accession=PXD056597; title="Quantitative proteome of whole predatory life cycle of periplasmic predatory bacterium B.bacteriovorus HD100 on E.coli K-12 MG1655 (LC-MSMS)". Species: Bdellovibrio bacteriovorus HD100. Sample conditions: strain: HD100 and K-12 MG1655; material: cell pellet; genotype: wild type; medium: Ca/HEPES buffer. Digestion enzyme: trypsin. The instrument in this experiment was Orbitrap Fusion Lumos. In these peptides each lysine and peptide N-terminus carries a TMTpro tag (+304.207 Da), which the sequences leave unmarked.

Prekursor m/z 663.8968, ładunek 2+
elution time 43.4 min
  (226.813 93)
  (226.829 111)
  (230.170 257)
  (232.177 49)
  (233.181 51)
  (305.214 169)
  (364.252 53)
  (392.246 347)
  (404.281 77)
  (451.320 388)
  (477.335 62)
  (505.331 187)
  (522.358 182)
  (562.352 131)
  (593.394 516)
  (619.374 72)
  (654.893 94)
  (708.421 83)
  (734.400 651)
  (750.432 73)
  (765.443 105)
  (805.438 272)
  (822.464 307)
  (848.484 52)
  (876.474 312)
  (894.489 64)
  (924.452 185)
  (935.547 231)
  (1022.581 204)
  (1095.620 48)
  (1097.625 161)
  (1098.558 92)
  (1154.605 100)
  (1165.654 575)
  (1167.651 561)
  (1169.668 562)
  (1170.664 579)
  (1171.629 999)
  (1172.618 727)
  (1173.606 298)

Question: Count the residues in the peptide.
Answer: A total of 8 residues.

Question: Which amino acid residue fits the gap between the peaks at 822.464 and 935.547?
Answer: Gap 113.083: leucine or isoleucine (L/I), residue mass 113.084.

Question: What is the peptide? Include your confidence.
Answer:
  SLGGDAAK (confidence 99%)

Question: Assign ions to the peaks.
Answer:
mz,ion
305.214,intact tag
364.252,a1
392.246,b1
451.320,y1
477.335,a2
505.331,b2
522.358,y2
562.352,b3
593.394,y3
619.374,b4
654.893,precursor-H2O++
708.421,y4
734.400,b5
765.443,y5
805.438,b6
822.464,y6
848.484,a7
876.474,b7
935.547,y7

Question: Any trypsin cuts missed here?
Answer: No missed sites.

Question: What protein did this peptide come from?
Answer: S1/P1 Nuclease (Bd0441, Q6MQM4), residues 64 to 71.

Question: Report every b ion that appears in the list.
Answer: b1, b2, b3, b4, b5, b6 and b7.

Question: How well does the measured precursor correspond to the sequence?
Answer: Compared with the calculated m/z (663.8973), the error amounts to -0.7 ppm.